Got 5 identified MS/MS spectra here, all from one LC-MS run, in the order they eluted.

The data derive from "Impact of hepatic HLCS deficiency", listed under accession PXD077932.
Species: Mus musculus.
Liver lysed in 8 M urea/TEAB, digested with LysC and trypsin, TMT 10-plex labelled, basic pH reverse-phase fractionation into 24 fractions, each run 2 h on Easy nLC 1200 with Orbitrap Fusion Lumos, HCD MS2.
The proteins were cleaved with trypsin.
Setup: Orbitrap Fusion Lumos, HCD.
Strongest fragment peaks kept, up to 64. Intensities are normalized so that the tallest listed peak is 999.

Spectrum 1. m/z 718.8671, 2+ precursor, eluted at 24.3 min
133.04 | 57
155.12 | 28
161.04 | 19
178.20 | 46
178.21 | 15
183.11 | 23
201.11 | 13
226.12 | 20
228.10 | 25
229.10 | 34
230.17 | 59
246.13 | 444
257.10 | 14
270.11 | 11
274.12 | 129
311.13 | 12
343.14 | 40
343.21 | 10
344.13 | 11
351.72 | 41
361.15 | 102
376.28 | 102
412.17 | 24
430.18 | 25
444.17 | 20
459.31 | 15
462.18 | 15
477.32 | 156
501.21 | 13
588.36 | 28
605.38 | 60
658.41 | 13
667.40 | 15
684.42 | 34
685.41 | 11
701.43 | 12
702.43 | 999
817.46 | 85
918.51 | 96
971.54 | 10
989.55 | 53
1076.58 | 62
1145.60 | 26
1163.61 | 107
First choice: C[Carbamidomethyl]LSSATDPQTK[TMT6plex]
Probability: 99%
Annotated peaks:
133.04 | 57 <a1>
155.12 | 28 <n/a>
161.04 | 19 <n/a>
178.20 | 46 <n/a>
178.21 | 15 <n/a>
183.11 | 23 <n/a>
201.11 | 13 <n/a>
226.12 | 20 <internal PQ>
228.10 | 25 <n/a>
229.10 | 34 <n/a>
230.17 | 59 <whole tag>
246.13 | 444 <a2>
257.10 | 14 <n/a>
270.11 | 11 <n/a>
274.12 | 129 <b2>
311.13 | 12 <n/a>
343.14 | 40 <b3-H2O>
343.21 | 10 <n/a>
344.13 | 11 <n/a>
351.72 | 41 <n/a>
361.15 | 102 <b3>
376.28 | 102 <y1>
412.17 | 24 <n/a>
430.18 | 25 <b4-H2O>
444.17 | 20 <n/a>
459.31 | 15 <y2-H2O>
462.18 | 15 <n/a>
477.32 | 156 <y2>
501.21 | 13 <b5-H2O>
588.36 | 28 <y3-NH3>
605.38 | 60 <y3>
658.41 | 13 <n/a>
667.40 | 15 <n/a>
684.42 | 34 <y4-H2O>
685.41 | 11 <y4-NH3>
701.43 | 12 <n/a>
702.43 | 999 <y4>
817.46 | 85 <y5>
918.51 | 96 <y6>
971.54 | 10 <y7-H2O>
989.55 | 53 <y7>
1076.58 | 62 <y8>
1145.60 | 26 <y9-H2O>
1163.61 | 107 <y9>

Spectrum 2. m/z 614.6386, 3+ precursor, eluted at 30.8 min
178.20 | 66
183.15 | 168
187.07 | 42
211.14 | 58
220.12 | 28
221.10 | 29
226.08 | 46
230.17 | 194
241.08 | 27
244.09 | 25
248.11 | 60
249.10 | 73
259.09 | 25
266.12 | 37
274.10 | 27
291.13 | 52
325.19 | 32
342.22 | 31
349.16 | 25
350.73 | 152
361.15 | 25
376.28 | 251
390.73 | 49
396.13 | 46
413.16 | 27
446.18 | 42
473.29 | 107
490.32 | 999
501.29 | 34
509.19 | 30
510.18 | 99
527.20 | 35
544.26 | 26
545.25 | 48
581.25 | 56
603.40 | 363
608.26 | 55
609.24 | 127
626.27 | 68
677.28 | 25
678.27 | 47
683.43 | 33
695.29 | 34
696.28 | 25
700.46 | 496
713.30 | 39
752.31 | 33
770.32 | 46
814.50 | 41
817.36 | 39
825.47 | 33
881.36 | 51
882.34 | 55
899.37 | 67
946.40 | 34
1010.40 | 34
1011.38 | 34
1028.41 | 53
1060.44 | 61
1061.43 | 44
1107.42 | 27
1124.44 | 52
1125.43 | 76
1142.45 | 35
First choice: QHM[Oxidation]NVSGEENPLNK[TMT6plex]
Probability: 99%
Annotated peaks:
178.20 | 66 <n/a>
183.15 | 168 <internal PL-CO>
187.07 | 42 <internal GE>
211.14 | 58 <internal PL>
220.12 | 28 <n/a>
221.10 | 29 <n/a>
226.08 | 46 <internal EN-H2O>
230.17 | 194 <whole tag>
241.08 | 27 <internal EE-H2O>
244.09 | 25 <internal EN>
248.11 | 60 <b2-H2O>
249.10 | 73 <b2-NH3>
259.09 | 25 <internal EE>
266.12 | 37 <b2>
274.10 | 27 <internal SGE>
291.13 | 52 <n/a>
325.19 | 32 <internal NPL>
342.22 | 31 <y4-NH3++>
349.16 | 25 <b3-CH4SO>
350.73 | 152 <y4++>
361.15 | 25 <internal M[Oxidation]NV>
376.28 | 251 <y1>
390.73 | 49 <n/a>
396.13 | 46 <b3-NH3>
413.16 | 27 <b3>
446.18 | 42 <n/a>
473.29 | 107 <y2-NH3>
490.32 | 999 <y2>
501.29 | 34 <n/a>
509.19 | 30 <b4-H2O>
510.18 | 99 <b4-NH3>
527.20 | 35 <b4>
544.26 | 26 <n/a>
545.25 | 48 <n/a>
581.25 | 56 <n/a>
603.40 | 363 <y3>
608.26 | 55 <b5-H2O>
609.24 | 127 <b5-NH3>
626.27 | 68 <b5>
677.28 | 25 <n/a>
678.27 | 47 <n/a>
683.43 | 33 <y4-NH3>
695.29 | 34 <b6-H2O>
696.28 | 25 <b6-NH3>
700.46 | 496 <y4>
713.30 | 39 <b6>
752.31 | 33 <b7-H2O>
770.32 | 46 <b7>
814.50 | 41 <y5>
817.36 | 39 <n/a>
825.47 | 33 <n/a>
881.36 | 51 <b8-H2O>
882.34 | 55 <b8-NH3>
899.37 | 67 <b8>
946.40 | 34 <n/a>
1010.40 | 34 <b9-H2O>
1011.38 | 34 <b9-NH3>
1028.41 | 53 <b9>
1060.44 | 61 <n/a>
1061.43 | 44 <n/a>
1107.42 | 27 <n/a>
1124.44 | 52 <b10-H2O>
1125.43 | 76 <b10-NH3>
1142.45 | 35 <b10>

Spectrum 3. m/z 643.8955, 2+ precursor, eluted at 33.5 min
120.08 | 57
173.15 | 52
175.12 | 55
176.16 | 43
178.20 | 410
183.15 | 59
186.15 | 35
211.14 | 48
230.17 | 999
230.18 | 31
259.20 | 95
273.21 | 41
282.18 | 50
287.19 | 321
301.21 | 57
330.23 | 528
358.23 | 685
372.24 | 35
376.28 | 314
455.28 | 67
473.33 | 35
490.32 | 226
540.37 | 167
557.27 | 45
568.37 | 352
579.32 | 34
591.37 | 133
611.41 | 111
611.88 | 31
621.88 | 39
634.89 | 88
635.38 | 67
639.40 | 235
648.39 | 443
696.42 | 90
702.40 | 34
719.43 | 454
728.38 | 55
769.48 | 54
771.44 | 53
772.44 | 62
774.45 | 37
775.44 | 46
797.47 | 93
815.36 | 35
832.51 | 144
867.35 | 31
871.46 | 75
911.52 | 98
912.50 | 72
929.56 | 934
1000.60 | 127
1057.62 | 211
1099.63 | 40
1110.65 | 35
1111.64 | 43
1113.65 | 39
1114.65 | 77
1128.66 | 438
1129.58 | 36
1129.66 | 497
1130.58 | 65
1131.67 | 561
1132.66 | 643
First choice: [TMT6plex]-GAPLAGTNK[TMT6plex]
Probability: 99%
Annotated peaks:
120.08 | 57 <n/a>
173.15 | 52 <n/a>
175.12 | 55 <n/a>
176.16 | 43 <n/a>
178.20 | 410 <n/a>
183.15 | 59 <internal PL-CO>
186.15 | 35 <n/a>
211.14 | 48 <internal PL>
230.17 | 999 <whole tag>
230.18 | 31 <n/a>
259.20 | 95 <a1>
273.21 | 41 <n/a>
282.18 | 50 <internal APL>
287.19 | 321 <b1>
301.21 | 57 <n/a>
330.23 | 528 <a2>
358.23 | 685 <b2>
372.24 | 35 <n/a>
376.28 | 314 <y1>
455.28 | 67 <b3>
473.33 | 35 <n/a>
490.32 | 226 <y2>
540.37 | 167 <a4>
557.27 | 45 <n/a>
568.37 | 352 <b4>
579.32 | 34 <n/a>
591.37 | 133 <y3>
611.41 | 111 <a5>
611.88 | 31 <n/a>
621.88 | 39 <n/a>
634.89 | 88 <precursor-H2O++>
635.38 | 67 <precursor-NH3++>
639.40 | 235 <b5>
648.39 | 443 <y4>
696.42 | 90 <b6>
702.40 | 34 <y5-NH3>
719.43 | 454 <y5>
728.38 | 55 <n/a>
769.48 | 54 <a7>
771.44 | 53 <n/a>
772.44 | 62 <n/a>
774.45 | 37 <n/a>
775.44 | 46 <n/a>
797.47 | 93 <b7>
815.36 | 35 <n/a>
832.51 | 144 <y6>
867.35 | 31 <n/a>
871.46 | 75 <n/a>
911.52 | 98 <b8>
912.50 | 72 <n/a>
929.56 | 934 <y7>
1000.60 | 127 <y8>
1057.62 | 211 <n/a>
1099.63 | 40 <n/a>
1110.65 | 35 <n/a>
1111.64 | 43 <n/a>
1113.65 | 39 <n/a>
1114.65 | 77 <n/a>
1128.66 | 438 <n/a>
1129.58 | 36 <n/a>
1129.66 | 497 <n/a>
1130.58 | 65 <n/a>
1131.67 | 561 <n/a>
1132.66 | 643 <n/a>

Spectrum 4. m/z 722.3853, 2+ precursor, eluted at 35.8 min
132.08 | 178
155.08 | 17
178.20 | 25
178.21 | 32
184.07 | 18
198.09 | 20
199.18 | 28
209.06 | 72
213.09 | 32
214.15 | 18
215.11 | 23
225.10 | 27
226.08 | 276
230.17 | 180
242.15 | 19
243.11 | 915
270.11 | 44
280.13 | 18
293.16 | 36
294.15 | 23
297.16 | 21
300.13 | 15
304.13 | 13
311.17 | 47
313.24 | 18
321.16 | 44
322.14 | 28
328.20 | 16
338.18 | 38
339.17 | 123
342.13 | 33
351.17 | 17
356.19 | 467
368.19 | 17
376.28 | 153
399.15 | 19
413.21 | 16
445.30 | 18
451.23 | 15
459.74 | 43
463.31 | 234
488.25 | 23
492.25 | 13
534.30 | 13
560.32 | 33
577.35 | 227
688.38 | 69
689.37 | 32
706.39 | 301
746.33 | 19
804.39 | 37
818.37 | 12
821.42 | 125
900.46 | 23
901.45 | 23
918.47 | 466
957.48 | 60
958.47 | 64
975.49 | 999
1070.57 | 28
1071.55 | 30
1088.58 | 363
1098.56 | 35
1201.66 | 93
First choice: NQLLGPDENSK[TMT6plex]
Probability: 99%
Annotated peaks:
132.08 | 178 <n/a>
155.08 | 17 <internal GP>
178.20 | 25 <n/a>
178.21 | 32 <n/a>
184.07 | 18 <n/a>
198.09 | 20 <n/a>
199.18 | 28 <n/a>
209.06 | 72 <n/a>
213.09 | 32 <internal PD>
214.15 | 18 <internal QL-CO>
215.11 | 23 <a2>
225.10 | 27 <b2-H2O>
226.08 | 276 <b2-NH3>
230.17 | 180 <whole tag>
242.15 | 19 <internal QL>
243.11 | 915 <b2>
270.11 | 44 <internal GPD>
280.13 | 18 <n/a>
293.16 | 36 <n/a>
294.15 | 23 <n/a>
297.16 | 21 <n/a>
300.13 | 15 <n/a>
304.13 | 13 <n/a>
311.17 | 47 <n/a>
313.24 | 18 <n/a>
321.16 | 44 <n/a>
322.14 | 28 <n/a>
328.20 | 16 <a3>
338.18 | 38 <b3-H2O>
339.17 | 123 <b3-NH3>
342.13 | 33 <internal PDE>
351.17 | 17 <n/a>
356.19 | 467 <b3>
368.19 | 17 <n/a>
376.28 | 153 <y1>
399.15 | 19 <internal GPDE>
413.21 | 16 <n/a>
445.30 | 18 <y2-H2O>
451.23 | 15 <y6-NH3++>
459.74 | 43 <y6++>
463.31 | 234 <y2>
488.25 | 23 <y7++>
492.25 | 13 <n/a>
534.30 | 13 <n/a>
560.32 | 33 <y3-NH3>
577.35 | 227 <y3>
688.38 | 69 <y4-H2O>
689.37 | 32 <y4-NH3>
706.39 | 301 <y4>
746.33 | 19 <n/a>
804.39 | 37 <y5-NH3>
818.37 | 12 <n/a>
821.42 | 125 <y5>
900.46 | 23 <y6-H2O>
901.45 | 23 <y6-NH3>
918.47 | 466 <y6>
957.48 | 60 <y7-H2O>
958.47 | 64 <y7-NH3>
975.49 | 999 <y7>
1070.57 | 28 <y8-H2O>
1071.55 | 30 <y8-NH3>
1088.58 | 363 <y8>
1098.56 | 35 <n/a>
1201.66 | 93 <y9>

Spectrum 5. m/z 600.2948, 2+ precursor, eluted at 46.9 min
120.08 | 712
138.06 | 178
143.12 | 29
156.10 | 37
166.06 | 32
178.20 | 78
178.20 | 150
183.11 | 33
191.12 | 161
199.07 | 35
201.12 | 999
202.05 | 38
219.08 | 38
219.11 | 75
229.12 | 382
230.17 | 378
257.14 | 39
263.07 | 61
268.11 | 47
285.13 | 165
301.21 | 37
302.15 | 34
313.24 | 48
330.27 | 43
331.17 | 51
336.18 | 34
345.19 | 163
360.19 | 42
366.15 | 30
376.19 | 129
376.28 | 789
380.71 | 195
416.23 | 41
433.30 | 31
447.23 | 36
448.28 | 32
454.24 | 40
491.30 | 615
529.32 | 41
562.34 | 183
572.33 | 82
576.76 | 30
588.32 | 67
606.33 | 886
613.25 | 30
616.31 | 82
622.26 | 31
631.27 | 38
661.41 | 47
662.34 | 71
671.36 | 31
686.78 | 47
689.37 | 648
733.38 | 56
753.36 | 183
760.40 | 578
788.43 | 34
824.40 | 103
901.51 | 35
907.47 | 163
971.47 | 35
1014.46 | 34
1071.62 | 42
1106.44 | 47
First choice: DIFAM[Oxidation]DDK[TMT6plex]
Probability: 99%
Annotated peaks:
120.08 | 712 <immonium F>
138.06 | 178 <n/a>
143.12 | 29 <n/a>
156.10 | 37 <n/a>
166.06 | 32 <n/a>
178.20 | 78 <n/a>
178.20 | 150 <n/a>
183.11 | 33 <n/a>
191.12 | 161 <internal FA-CO>
199.07 | 35 <n/a>
201.12 | 999 <a2>
202.05 | 38 <n/a>
219.08 | 38 <internal AM[Oxidation]>
219.11 | 75 <internal FA>
229.12 | 382 <b2>
230.17 | 378 <whole tag>
257.14 | 39 <n/a>
263.07 | 61 <internal M[Oxidation]D>
268.11 | 47 <n/a>
285.13 | 165 <n/a>
301.21 | 37 <n/a>
302.15 | 34 <n/a>
313.24 | 48 <n/a>
330.27 | 43 <n/a>
331.17 | 51 <n/a>
336.18 | 34 <n/a>
345.19 | 163 <n/a>
360.19 | 42 <n/a>
366.15 | 30 <internal FAM[Oxidation]>
376.19 | 129 <b3>
376.28 | 789 <y1>
380.71 | 195 <n/a>
416.23 | 41 <n/a>
433.30 | 31 <n/a>
447.23 | 36 <b4>
448.28 | 32 <n/a>
454.24 | 40 <n/a>
491.30 | 615 <y2>
529.32 | 41 <n/a>
562.34 | 183 <n/a>
572.33 | 82 <n/a>
576.76 | 30 <n/a>
588.32 | 67 <y3-H2O>
606.33 | 886 <y3>
613.25 | 30 <n/a>
616.31 | 82 <n/a>
622.26 | 31 <n/a>
631.27 | 38 <n/a>
661.41 | 47 <n/a>
662.34 | 71 <n/a>
671.36 | 31 <n/a>
686.78 | 47 <n/a>
689.37 | 648 <y4-CH4SO>
733.38 | 56 <n/a>
753.36 | 183 <y4>
760.40 | 578 <y5-CH4SO>
788.43 | 34 <n/a>
824.40 | 103 <y5>
901.51 | 35 <n/a>
907.47 | 163 <y6-CH4SO>
971.47 | 35 <y6>
1014.46 | 34 <n/a>
1071.62 | 42 <n/a>
1106.44 | 47 <n/a>